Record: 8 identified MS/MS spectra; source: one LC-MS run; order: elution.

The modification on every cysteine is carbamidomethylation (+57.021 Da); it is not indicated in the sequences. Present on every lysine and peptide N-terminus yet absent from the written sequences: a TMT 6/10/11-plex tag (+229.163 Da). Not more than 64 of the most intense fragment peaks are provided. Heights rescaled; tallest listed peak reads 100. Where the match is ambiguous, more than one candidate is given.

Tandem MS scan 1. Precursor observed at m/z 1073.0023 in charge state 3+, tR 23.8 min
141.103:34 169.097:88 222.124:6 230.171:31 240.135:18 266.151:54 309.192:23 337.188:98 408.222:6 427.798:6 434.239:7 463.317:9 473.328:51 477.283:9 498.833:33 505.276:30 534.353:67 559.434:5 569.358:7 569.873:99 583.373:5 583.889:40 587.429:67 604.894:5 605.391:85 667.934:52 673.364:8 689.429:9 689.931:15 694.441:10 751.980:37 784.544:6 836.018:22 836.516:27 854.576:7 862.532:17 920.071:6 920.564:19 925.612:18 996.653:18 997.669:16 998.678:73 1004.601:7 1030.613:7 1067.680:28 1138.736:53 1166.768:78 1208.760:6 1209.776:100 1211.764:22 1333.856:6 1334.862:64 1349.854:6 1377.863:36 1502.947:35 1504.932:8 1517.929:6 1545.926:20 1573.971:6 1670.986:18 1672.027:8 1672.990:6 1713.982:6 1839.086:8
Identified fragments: y_2 +PK = 473.33 | y_5 +PAK = 998.68 | y_7 +PA = 1166.77 | y_7++ = 583.89 | y_9 +PA = 1334.86 | y_9++ = 667.93 | y_11 +PA = 1502.95 | y_11++ = 751.98 | y_12 +A = 1573.97 | y_13++ +P = 836.02 | y_15++ +PA = 920.07 | b_1 +K = 587.43 | b_4 +PVA = 854.58 | b_4++ = 427.80 | b_5 +A = 925.61 | b_5++ = 463.32 | b_6 +A = 996.65 | b_6++ = 498.83 | b_7++ +A = 534.35 | b_8 +A = 1138.74 | b_8++ = 569.87 | b_9 +A = 1209.78 | b_9++ = 605.39 | b_11 +PA = 1377.86 | b_11++ = 689.43 | a_1 = 559.43 | AP-CO internal = 141.10 | AP internal = 169.10 | AAP internal = 240.14 | PAP internal = 266.15 | APAP internal = 337.19 | PAPAP internal = 434.24 | PAPAPA internal = 505.28 | PAPAK internal = 694.44 | tag ion = 230.17 | b_11++ isotope = 689.93 | y_13++ isotope = 836.52
Best hit: KPVAAAAAAPAPAPAPAPAPAPAKPK picked at isotope +1
Certainty: secure, 99%
Cleavages seen: 15 of 25

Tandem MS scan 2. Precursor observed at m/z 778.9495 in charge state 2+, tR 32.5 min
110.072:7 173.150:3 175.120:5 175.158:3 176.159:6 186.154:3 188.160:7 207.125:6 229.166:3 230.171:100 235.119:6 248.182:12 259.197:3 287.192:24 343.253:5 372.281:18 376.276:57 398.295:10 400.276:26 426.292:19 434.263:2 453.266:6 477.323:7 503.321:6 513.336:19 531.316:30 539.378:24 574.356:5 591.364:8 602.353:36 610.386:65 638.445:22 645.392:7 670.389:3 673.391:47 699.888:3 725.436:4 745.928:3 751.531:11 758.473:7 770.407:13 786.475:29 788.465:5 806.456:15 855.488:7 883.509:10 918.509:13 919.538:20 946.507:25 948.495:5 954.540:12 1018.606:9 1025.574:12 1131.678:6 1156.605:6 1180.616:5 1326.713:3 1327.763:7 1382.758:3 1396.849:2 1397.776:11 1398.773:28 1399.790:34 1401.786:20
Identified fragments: y_1 +K = 376.28 | y_2 +H = 513.34 | y_3 +P = 610.39 | y_5 +LC = 883.51 | y_6 +A = 954.54 | y_7 +A = 1025.57 | b_1 +G = 287.19 | b_2 +L = 400.28 | b_3 +M = 531.32 | b_4 +A = 602.35 | b_5 +A = 673.39 | b_6 +L = 786.48 | b_7 +C = 946.51 | b_9 +PH = 1180.62 | a_1 = 259.20 | a_2 = 372.28 | a_3 = 503.32 | a_4 = 574.36 | a_5 = 645.39 | a_7 = 918.51 | PH-CO internal = 207.13 | PH internal = 235.12 | immonium H = 110.07 | tag ion = 230.17
Best hit: GLMAALCPHK picked at isotope +1
Certainty: secure, 99%
Cleavages seen: 9 of 9

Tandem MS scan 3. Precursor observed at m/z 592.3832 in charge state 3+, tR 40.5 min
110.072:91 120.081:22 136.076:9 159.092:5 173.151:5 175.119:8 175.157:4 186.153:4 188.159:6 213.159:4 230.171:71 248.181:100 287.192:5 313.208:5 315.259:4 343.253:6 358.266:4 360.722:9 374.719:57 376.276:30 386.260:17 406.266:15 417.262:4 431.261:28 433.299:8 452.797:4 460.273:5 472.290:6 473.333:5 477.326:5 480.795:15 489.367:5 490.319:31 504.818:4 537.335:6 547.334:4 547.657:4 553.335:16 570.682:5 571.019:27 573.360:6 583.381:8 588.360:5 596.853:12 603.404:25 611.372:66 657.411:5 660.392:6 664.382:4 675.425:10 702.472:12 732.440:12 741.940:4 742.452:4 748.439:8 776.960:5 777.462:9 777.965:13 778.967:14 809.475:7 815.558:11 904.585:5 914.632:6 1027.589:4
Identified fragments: y_1 +K = 376.28 | y_2 +G = 433.30 | y_3 +G = 490.32 | y_4 +L = 603.40 | y_5 +V = 702.47 | y_6 +L = 815.56 | y_7 +V = 914.63 | b_1 +G = 287.19 | b_2 +V = 386.26 | b_4 +PQ = 611.37 | b_5 +H = 748.44 | b_5++ = 374.72 | b_6++ +L = 431.26 | b_7++ +V = 480.80 | b_8++ +L = 537.34 | a_2 = 358.27 | a_4 = 583.38 | LV internal = 213.16 | immonium H = 110.07 | tag ion = 230.17
Best hit: GVPQHLVLVLGGK
Certainty: secure, 99%
Cleavages seen: 11 of 12

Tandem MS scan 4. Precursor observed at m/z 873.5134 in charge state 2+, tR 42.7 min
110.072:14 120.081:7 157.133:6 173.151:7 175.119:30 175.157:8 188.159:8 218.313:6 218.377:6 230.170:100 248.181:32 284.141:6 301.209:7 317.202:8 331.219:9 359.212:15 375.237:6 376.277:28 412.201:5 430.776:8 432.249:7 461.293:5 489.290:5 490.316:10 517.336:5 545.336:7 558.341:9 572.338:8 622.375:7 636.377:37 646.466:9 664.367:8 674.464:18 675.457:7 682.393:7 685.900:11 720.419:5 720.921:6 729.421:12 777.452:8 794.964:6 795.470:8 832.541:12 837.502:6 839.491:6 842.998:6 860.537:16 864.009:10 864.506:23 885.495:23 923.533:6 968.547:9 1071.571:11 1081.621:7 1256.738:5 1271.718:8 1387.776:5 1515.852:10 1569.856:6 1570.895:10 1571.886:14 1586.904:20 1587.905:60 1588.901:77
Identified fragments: y_1 +R = 175.12 | y_3 +SL = 375.24 | y_7 = 885.50 | y_8 +W = 1071.57 | b_1 +S = 317.20 | b_2 +K = 674.46 | b_3 +W = 860.54 | b_5++ +PW = 572.34 | b_6 +Q = 1271.72 | b_6++ = 636.38 | b_7++ +V = 685.90 | b_8++ +S = 729.42 | b_9 +L = 1570.90 | b_8-H2O++ = 720.42 | b_9-NH3++ = 777.45 | a_2 = 646.47 | a_3 = 832.54 | prec-H2O++ = 864.01 | prec-NH3++ = 864.51 | PWQ internal = 412.20 | tag ion = 230.17 | b_8-H2O++ isotope = 720.92 | b_9 isotope = 1571.89
Best hit: SKWPWQVSLR picked at isotope +1
Certainty: probable, 90%
Cleavages seen: 8 of 9

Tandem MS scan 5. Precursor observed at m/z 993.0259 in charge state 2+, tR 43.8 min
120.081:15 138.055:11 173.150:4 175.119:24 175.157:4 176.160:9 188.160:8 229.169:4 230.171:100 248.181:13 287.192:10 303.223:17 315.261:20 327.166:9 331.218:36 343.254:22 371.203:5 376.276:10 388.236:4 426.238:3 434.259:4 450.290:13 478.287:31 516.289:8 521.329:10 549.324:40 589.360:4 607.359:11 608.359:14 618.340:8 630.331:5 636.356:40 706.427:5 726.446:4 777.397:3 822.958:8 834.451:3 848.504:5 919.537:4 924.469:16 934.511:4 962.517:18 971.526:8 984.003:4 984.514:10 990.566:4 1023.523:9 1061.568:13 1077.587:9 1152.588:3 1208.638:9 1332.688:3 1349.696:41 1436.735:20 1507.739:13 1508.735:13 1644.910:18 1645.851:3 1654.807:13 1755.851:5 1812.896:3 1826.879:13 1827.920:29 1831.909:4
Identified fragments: y_1 +R = 175.12 | y_3 +NV = 388.24 | y_5 +GA = 516.29 | y_6 +N = 630.33 | y_7 +F = 777.40 | y_8 +F = 924.47 | y_9 +V = 1023.52 | y_12 +PTQ = 1349.70 | y_13 +S = 1436.74 | y_15 +FA = 1654.81 | b_1 +T = 331.22 | b_2 +F = 478.29 | b_3 +A = 549.32 | b_4 +S = 636.36 | b_6 +PT = 834.45 | b_7 +Q = 962.52 | b_8 +V = 1061.57 | b_9 +F = 1208.64 | y_3-NH3 = 371.20 | y_12-NH3 = 1332.69 | b_4-H2O = 618.34 | a_1 = 303.22 | a_2 = 450.29 | a_3 = 521.33 | a_4 = 608.36 | prec-NH3++ = 984.51 | PTQ internal = 327.17 | immonium F = 120.08 | tag ion = 230.17
Best hit: TFASPTQVFFNGANVR
Certainty: secure, 99%
Cleavages seen: 12 of 15

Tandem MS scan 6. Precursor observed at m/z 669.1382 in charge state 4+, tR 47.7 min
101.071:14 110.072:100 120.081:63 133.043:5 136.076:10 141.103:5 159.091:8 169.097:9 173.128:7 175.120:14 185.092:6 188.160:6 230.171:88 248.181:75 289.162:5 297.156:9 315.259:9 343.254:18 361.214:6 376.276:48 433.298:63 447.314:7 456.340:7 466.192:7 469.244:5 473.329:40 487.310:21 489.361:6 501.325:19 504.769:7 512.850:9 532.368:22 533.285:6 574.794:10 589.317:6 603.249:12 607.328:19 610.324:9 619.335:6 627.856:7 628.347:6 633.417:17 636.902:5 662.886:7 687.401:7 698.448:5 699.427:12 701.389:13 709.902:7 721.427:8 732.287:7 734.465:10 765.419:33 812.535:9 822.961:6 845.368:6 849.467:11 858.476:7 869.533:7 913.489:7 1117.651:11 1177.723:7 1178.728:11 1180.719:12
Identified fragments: y_1 +K = 376.28 | y_2 +G = 433.30 | y_3 +V = 532.37 | y_4 +T = 633.42 | y_5 +T = 734.47 | b_3 +ASL = 501.33 | b_5 +PT = 699.43 | b_7 +LG = 869.53 | b_9 +FT = 1117.65 | b_10++ +H = 627.86 | b_11++ +F = 701.39 | b_12++ +Q = 765.42 | b_14++ +PA = 849.47 | b_15++ +Q = 913.49 | a_3 = 473.33 | PA-CO internal = 141.10 | PA internal = 169.10 | QPA internal = 297.16 | immonium Q = 101.07 | immonium H = 110.07 | immonium F = 120.08 | tag ion = 230.17
Best hit: ASLPTLGFTHFQPAQLTTVGK picked at isotope +1
Certainty: secure, 99%
Cleavages seen: 14 of 20

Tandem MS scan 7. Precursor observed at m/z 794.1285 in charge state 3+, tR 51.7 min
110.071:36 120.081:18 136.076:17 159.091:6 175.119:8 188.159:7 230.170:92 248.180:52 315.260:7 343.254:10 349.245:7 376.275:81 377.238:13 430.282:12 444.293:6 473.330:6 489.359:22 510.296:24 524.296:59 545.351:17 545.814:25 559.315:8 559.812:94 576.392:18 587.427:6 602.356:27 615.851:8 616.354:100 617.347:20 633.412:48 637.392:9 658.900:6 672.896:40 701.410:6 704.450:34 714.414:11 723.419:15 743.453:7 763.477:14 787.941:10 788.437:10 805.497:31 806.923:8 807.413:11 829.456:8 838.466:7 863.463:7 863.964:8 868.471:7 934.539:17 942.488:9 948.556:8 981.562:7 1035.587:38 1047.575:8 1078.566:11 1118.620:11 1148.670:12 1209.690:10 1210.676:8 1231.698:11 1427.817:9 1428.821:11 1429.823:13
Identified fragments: y_1 +K = 376.28 | y_2 +L = 489.36 | y_3 +S = 576.39 | y_4 +G = 633.41 | y_5 +A = 704.45 | y_6 +T = 805.50 | y_7 +E = 934.54 | y_8 +T = 1035.59 | y_9 +I = 1148.67 | b_1 +K = 587.43 | b_4 +NWC = 1047.58 | b_4++ = 524.30 | b_5 +A = 1118.62 | b_5++ = 559.81 | b_6 +L = 1231.70 | b_6++ = 616.35 | b_7++ +I = 672.90 | b_8++ +T = 723.42 | b_9++ +E = 787.94 | b_10++ +T = 838.47 | b_8-H2O = 1427.82 | b_8-H2O++ = 714.41 | b_10-H2O++ = 829.46 | immonium W = 159.09 | tag ion = 230.17 | b_9++ isotope = 788.44 | b_8-H2O isotope = 1428.82 | b_8-H2O 2nd isotope = 1429.82
Best hit: KNWCALITETAGSLK picked at isotope +1
Certainty: secure, 99%
Cleavages seen: 12 of 14

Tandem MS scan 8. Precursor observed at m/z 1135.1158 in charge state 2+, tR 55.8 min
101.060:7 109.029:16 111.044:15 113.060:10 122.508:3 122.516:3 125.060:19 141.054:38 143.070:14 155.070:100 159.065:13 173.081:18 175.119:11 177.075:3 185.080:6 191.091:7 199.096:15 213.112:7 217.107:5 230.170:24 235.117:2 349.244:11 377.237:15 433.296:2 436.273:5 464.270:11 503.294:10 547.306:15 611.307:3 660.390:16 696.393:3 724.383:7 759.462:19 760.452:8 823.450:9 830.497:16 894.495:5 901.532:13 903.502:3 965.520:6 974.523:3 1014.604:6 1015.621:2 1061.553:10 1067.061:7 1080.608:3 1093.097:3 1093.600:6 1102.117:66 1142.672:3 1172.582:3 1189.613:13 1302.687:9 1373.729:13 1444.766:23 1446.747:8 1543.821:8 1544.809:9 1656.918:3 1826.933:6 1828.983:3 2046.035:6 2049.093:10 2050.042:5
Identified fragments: y_1 +R = 175.12 | y_4 +TLN = 503.29 | y_8 = 903.50 | y_9 +A = 974.52 | y_10 +S = 1061.55 | y_11 +Q = 1189.61 | y_12 +I = 1302.69 | y_13 +A = 1373.73 | y_14 +A = 1444.77 | y_15 +V = 1543.82 | y_16 +L = 1656.92 | b_1 +F = 377.24 | b_2 +S = 464.27 | b_3 +M[Oxidation] = 611.31 | b_4 +L = 724.38 | b_5 +V = 823.45 | b_6 +A = 894.50 | b_7 +A = 965.52 | y_11-NH3 = 1172.58 | b_3-CH4SO = 547.31 | b_4-CH4SO = 660.39 | b_5-CH4SO = 759.46 | b_6-CH4SO = 830.50 | b_7-CH4SO = 901.53 | b_9-CH4SO = 1142.67 | a_1 = 349.24 | a_2 = 436.27 | a_4 = 696.39 | prec-CH4SO++ = 1102.12 | tag ion = 230.17
Best hit: FSM[Oxidation]LVAAIQSAGLTETLNR picked at isotope +2
Certainty: secure, 99%
Cleavages seen: 13 of 18

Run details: Sampled organism(s): Homo sapiens. Protease for the digest: trypsin. The measurements used Q Exactive as the mass spectrometer and HCD for fragmentation.